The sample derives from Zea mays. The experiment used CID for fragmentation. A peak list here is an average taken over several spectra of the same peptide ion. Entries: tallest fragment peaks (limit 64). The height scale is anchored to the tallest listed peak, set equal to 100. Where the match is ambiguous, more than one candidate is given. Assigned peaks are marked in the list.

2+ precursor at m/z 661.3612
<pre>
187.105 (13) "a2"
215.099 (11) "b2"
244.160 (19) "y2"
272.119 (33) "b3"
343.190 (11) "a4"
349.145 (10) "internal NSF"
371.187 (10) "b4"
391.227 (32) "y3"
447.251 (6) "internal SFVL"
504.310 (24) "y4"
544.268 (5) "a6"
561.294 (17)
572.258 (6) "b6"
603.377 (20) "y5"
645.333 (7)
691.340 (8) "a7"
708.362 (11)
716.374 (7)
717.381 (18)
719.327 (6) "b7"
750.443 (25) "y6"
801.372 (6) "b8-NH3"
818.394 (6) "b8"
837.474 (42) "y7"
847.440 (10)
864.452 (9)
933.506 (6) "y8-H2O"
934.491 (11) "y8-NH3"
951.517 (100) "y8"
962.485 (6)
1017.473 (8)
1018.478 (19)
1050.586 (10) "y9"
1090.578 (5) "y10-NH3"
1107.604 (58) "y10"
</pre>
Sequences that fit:
1. DVGVNSFVLFPK: 0.99
Molecular formula: C63H96N14O17
Calculated monoisotopic mass: 1320.7078 Da
Matched intensity: 81%
Bonds covered: 9 of 11
Stretches of unproven order: D1-V2, P11-K12